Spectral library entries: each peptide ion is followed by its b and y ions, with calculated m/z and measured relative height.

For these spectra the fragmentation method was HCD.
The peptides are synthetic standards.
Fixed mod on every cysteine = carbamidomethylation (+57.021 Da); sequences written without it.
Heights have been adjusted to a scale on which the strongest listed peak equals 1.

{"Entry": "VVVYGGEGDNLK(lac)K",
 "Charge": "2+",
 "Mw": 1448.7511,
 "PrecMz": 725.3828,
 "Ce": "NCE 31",
 "peakList": [[147.113,0.094,"y1+"],[199.144,1.000,"b2+"],[298.213,0.227,"b3+"],[347.229,0.146,"y2+"],[438.227,0.011,"y7++"],[460.313,0.036,"y3+"],[461.276,0.004,"b4+"],[466.738,0.009,"y8++"],[518.297,0.001,"b5+"],[574.356,0.093,"y4+"],[575.319,0.006,"b6+"],[576.780,0.063,"y10++"],[626.314,0.032,"y11++"],[689.383,0.025,"y5+"],[746.404,0.130,"y6+"],[875.447,0.031,"y7+"],[932.468,0.137,"y8+"],[989.490,0.480,"y9+"],[1103.537,0.003,"b11+"],[1152.553,0.372,"y10+"],[1251.622,0.175,"y11+"]]}

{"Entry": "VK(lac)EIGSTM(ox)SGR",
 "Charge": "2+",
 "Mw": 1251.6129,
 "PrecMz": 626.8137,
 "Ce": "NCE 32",
 "peakList": [[175.119,0.067,"y1+"],[232.140,0.036,"y2+"],[284.131,0.005,"y5++"],[300.192,0.841,"b2+"],[319.172,0.027,"y3+"],[356.158,0.006,"y7++"],[394.213,0.008,"b7++"],[412.700,0.010,"y8++"],[429.234,0.660,"b3+"],[466.208,0.032,"y4+"],[542.318,0.064,"b4+"],[567.255,0.073,"y5+"],[577.280,0.179,"y10++"],[599.340,0.024,"b5+"],[654.288,0.114,"y6+"],[686.372,0.005,"b6+"],[711.309,0.707,"y7+"],[787.420,0.002,"b7+"],[824.393,0.485,"y8+"],[953.436,1.000,"y9+"],[1021.487,0.002,"b9+"],[1153.552,0.027,"y10+"]]}

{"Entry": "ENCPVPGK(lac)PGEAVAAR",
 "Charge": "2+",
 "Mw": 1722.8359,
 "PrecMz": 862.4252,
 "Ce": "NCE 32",
 "peakList": [[175.119,0.063,"y1+"],[244.093,0.064,"b2+"],[246.156,0.045,"y2+"],[317.193,0.026,"y3+"],[416.262,0.021,"y4+"],[487.299,0.032,"y5+"],[562.807,0.215,"y11++"],[612.341,0.019,"y12++"],[616.341,0.002,"y6+"],[660.867,0.003,"y13++"],[673.363,0.006,"y7+"],[770.416,0.362,"y8+"],[970.532,0.006,"y9+"],[1027.553,0.024,"y10+"],[1124.606,1.000,"y11+"],[1223.674,0.032,"y12+"],[1320.727,0.176,"y13+"]]}

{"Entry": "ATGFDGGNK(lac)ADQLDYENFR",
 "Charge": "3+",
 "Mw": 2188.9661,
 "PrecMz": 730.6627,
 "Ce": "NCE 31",
 "peakList": [[173.092,0.257,"b2+"],[175.119,0.434,"y1+"],[283.140,0.167,"y4++"],[322.187,0.109,"y2+"],[377.182,0.036,"b4+"],[436.230,0.230,"y3+"],[460.709,0.014,"b9++"],[492.209,0.108,"b5+"],[496.228,0.045,"b10++"],[565.273,0.287,"y4+"],[606.252,0.022,"b7+"],[674.312,0.043,"b13++"],[720.295,0.030,"b8+"],[728.336,0.441,"y5+"],[821.379,0.004,"y13++"],[843.363,1.000,"y6+"],[849.890,0.020,"y14++"],[907.403,0.011,"y15++"],[920.411,0.071,"b9+"],[956.447,0.261,"y7+"],[991.448,0.113,"b10+"],[1084.506,0.092,"y8+"],[1199.533,0.110,"y9+"],[1234.533,0.069,"b12+"],[1270.570,0.061,"y10+"]]}

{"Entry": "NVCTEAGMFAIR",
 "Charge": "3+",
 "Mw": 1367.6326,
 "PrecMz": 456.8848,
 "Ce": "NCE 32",
 "peakList": [[175.119,0.461,"y1+"],[180.124,0.005,"y3++"],[214.119,0.075,"b2+"],[253.658,0.129,"y4++"],[288.203,0.180,"y2+"],[359.240,0.527,"y3+"],[374.149,0.065,"b3+"],[383.207,0.012,"y7++"],[475.197,0.033,"b4+"],[506.309,1.000,"y4+"],[604.240,0.073,"b5+"],[675.277,0.012,"b6+"],[694.370,0.210,"y6+"],[732.298,0.060,"b7+"],[765.408,0.087,"y7+"],[863.339,0.055,"b8+"],[894.450,0.041,"y8+"],[995.498,0.006,"y9+"]]}